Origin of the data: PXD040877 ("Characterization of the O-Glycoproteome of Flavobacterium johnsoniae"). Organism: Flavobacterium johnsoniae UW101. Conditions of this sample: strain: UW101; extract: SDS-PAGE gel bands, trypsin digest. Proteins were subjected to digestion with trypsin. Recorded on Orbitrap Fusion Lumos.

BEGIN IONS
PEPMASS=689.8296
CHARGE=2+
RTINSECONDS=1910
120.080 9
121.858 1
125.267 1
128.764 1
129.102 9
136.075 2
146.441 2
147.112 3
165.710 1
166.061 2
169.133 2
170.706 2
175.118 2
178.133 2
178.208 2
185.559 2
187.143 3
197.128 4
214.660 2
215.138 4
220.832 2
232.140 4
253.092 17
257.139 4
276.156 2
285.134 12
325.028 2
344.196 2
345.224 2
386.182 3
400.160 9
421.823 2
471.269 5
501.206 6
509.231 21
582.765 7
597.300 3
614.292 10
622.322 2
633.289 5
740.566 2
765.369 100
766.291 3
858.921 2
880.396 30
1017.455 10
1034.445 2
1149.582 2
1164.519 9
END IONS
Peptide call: ITFHDPC(+57.02)YLGR
Estimated confidence: high
Error: -3.8 ppm
Intensity explained: 82%
Cleavages seen: 8 of 10
Protein match: Cysteine-rich domain-containing protein (Fjoh_4582, A5FB44)
Location: 148-158
Precursor neutral mass: 1377.645 Da
Order not shown by the fragments: P6-Y8
Fragment annotation: y6 (765.369), y7 (880.396), y8^2 (509.231), int HD (253.092), int FH (285.134), y8 (1017.455), b5 (614.292), y9 (1164.519), immonium F (120.080), int FHD (400.160), y9^2 (582.765), int TFHD (501.206), y10^2 (633.289), int FH-CO (257.139), b2 (215.138), b2-H2O (197.128), y2 (232.140), a2 (187.143), int TFH (386.182), immonium Y (136.075), y1 (175.118), b8 (1034.445), y3 (345.224), b3-H2O (344.196)